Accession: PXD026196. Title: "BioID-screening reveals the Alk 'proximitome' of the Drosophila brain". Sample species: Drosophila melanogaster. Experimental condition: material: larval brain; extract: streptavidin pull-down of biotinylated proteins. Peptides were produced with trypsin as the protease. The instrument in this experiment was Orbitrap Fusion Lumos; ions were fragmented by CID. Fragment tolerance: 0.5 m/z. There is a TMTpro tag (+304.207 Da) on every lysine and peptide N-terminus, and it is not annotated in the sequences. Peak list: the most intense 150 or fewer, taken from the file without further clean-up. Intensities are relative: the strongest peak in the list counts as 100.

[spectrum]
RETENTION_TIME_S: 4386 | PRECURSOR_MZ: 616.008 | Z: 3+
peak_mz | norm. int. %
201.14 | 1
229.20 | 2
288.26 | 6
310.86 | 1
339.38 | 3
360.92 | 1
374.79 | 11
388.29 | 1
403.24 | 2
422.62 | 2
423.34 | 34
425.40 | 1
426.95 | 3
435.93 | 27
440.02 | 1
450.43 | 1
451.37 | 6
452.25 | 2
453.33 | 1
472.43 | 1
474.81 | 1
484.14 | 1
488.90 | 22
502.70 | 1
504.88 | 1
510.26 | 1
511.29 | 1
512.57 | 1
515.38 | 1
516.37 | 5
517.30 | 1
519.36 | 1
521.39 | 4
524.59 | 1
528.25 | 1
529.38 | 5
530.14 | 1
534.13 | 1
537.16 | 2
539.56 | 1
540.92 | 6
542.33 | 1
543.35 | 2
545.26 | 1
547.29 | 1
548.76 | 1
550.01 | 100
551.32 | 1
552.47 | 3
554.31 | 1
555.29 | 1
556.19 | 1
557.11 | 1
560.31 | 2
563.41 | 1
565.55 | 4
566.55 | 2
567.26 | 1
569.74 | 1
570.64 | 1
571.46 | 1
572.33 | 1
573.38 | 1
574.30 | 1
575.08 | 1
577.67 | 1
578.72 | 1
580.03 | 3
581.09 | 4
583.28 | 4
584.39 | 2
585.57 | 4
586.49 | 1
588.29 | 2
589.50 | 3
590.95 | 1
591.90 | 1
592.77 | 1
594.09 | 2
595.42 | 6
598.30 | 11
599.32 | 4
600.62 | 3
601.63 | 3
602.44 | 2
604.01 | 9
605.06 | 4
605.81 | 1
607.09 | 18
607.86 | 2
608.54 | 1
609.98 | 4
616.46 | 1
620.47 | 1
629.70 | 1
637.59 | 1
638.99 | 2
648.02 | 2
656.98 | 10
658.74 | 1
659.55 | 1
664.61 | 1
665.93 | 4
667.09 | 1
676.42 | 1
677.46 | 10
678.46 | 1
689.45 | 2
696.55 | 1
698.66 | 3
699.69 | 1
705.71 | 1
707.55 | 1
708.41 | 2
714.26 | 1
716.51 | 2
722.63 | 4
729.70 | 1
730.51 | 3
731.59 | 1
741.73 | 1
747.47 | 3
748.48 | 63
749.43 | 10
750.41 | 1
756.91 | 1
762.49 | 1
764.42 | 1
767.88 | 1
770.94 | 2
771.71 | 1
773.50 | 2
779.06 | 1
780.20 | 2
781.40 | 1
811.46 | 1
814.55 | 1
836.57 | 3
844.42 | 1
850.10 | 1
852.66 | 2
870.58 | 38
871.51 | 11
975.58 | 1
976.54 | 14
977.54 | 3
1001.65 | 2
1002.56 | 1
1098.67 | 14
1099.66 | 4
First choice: SEVGAPMPGTVIDIR [0.99]
Molecular formula: C74[13C]7H137N19[15N]2O25S | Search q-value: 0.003 | Residues whose order the peaks leave open: S1-E2, V3-G4, P8-V11
Annotated peaks: [(288.26, "y2+"), (403.24, "y3+"), (516.37, "y4+"), (870.58, "y8+"), (435.93, "y8++"), (1098.67, "y10+"), (550.01, "y10++"), (585.57, "y11++"), (521.39, "b2+"), (677.46, "b4+"), (748.48, "b5+"), (374.79, "b5++"), (423.34, "b6++"), (976.54, "b7+"), (488.90, "b7++"), (665.93, "b11++"), (722.63, "b12++"), (836.57, "b14++"), (730.51, "b5-H2O+"), (656.98, "b11-H2O++"), (517.30, "y4+ 13C"), (678.46, "b4+ 13C"), (731.59, "b5-H2O+ 13C"), (749.43, "b5+ 13C"), (871.51, "y8+ 13C"), (977.54, "b7+ 13C"), (1099.66, "y10+ 13C")]